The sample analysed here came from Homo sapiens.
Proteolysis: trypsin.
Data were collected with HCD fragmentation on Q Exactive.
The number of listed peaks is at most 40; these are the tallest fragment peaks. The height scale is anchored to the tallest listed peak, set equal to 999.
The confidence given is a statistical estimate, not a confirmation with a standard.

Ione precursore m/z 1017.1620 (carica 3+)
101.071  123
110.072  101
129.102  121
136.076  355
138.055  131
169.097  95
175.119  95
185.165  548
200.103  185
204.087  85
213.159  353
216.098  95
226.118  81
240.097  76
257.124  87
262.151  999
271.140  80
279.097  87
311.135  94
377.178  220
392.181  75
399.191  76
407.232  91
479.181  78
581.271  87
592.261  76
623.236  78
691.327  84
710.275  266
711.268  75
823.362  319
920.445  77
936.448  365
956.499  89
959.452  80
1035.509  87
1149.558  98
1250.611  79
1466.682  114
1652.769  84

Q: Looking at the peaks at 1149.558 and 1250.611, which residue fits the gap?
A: A residue mass of 101.048, that of threonine (T), matches the observed gap of 101.053.

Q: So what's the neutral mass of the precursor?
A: Take the m/z, subtract 1.00728, multiply what remains by 3, and you get 3048.464 Da.

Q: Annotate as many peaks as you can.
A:
101.071 imm Q
110.072 imm H
136.076 imm Y
175.119 y1+
185.165 a2+
213.159 b2+
216.098 int(SQ)
262.151 y2+
279.097 int(YD)
377.178 y3+
392.181 int(LYD)
623.236 y5+
691.327 b6+
710.275 y6+
823.362 y7+
936.448 y8+
959.452 y17++
1035.509 y9+
1149.558 y10+
1250.611 y11+
1466.682 y13+
1652.769 y15+

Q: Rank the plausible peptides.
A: VLYDAEISQIHQSVTDTNVILSMDN(+0.98)SR
Conf.: 0.99